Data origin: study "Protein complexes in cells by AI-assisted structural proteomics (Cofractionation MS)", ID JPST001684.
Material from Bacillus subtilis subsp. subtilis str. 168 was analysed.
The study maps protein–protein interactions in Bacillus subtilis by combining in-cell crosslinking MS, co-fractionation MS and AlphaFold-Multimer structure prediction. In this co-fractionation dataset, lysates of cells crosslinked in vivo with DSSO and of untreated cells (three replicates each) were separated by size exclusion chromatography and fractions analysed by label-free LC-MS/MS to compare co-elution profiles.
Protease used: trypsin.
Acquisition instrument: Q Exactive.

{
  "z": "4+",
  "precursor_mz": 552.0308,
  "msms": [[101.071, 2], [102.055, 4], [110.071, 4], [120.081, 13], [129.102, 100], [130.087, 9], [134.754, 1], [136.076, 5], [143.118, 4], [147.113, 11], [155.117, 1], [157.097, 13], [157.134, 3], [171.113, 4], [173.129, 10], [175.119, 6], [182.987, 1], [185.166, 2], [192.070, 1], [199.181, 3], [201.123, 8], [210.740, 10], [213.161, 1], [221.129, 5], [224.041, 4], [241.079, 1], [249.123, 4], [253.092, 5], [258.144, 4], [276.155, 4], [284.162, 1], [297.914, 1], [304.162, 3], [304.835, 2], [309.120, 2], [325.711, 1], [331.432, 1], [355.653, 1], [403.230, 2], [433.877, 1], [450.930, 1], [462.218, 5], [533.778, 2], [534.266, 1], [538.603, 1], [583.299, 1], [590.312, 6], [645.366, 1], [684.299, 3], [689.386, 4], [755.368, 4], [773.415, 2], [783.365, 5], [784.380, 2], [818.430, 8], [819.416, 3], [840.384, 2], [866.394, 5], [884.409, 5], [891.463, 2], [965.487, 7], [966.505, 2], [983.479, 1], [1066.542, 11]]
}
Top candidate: GVEERPDGVTVTFEVKGEEK 0.99
Modified residues: none
Formula: C95H153N25O35
Cleavages seen: 12 of 19
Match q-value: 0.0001
Protein's organism: Bacillus subtilis
Measured neutral mass: 2204.094 Da
Ions assigned: a2 129.102, b2 157.097, imm F 120.081, y9 1066.542, y1 147.113, VT-CO internal 173.129, y1-NH3 130.087, y7 818.430, VT internal 201.123, y8 965.487, y5 590.312, TF-CO internal 221.129, y4 462.218, b7 783.365, a3 258.144, y6 689.386, y2 276.155, TF internal 249.123, imm E 102.055, a7 755.368, y9++ 533.778, b8 840.384, y10++ 583.299